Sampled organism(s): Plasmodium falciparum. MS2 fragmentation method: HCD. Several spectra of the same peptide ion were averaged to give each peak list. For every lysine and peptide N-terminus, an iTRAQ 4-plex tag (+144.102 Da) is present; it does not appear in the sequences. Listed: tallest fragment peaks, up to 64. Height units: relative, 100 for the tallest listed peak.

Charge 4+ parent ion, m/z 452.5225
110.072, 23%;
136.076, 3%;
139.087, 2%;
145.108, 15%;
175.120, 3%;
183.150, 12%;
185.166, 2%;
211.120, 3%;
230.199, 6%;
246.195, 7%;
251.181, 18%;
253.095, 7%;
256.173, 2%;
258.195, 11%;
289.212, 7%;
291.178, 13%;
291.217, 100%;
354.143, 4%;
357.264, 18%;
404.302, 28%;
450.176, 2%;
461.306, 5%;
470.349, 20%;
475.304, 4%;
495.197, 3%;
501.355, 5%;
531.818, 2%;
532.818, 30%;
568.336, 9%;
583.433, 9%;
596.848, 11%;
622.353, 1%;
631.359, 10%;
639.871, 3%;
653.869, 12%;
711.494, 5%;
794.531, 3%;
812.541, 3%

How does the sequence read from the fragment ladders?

With m/z 452.5225 and charge 4+, the precursor has a neutral mass of 1806.061 Da.

In the y series, reading runs from the C-terminus and begins at water plus a proton (19.018):
y1 291.217: +272.199 = K(+144.10)
y2 404.302: +113.085 = L/I
y3 501.355: +97.053 = P
From: last y ion; to: whole peptide (MH+); difference: 1305.71 = a gap that this step does not resolve

b ions, from the N-terminus, starting at a proton (1.007):
b1 258.195: +257.188 = L/I with the terminal +144.10
b2 357.264: +99.069 = V
b3 470.349: +113.085 = L/I
b4 583.433: +113.084 = L/I
b5 711.494: +128.061 = Q
b6 812.541: +101.047 = T

The complement of y 501.355 lies 494.18 from b 812.541: a gap that this step does not resolve

What the steps support is LVLLQT(494.18 Da)PLK; they leave the rest open. Read L as L or I.

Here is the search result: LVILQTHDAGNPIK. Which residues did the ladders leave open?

HDAGN accounts for the 494.18 gap (calc. 494.187).
Its calculated mass is 1806.061 Da, and the precursor gives 1806.061.

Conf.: very strong
Labelled peaks: immonium H 110.072, cleaved tag 145.108, a1 230.199, y3^2 251.181, internal-HD 253.095, b1 258.195, y1 291.217, internal-THD 354.143, b2 357.264, y2 404.302, b3 470.349, b7^2 475.304, y3 501.355, b8^2 532.818, b9^2 568.336, b4 583.433, b10^2 596.848, b11^2 653.869, b5 711.494, b6-H2O 794.531, b6 812.541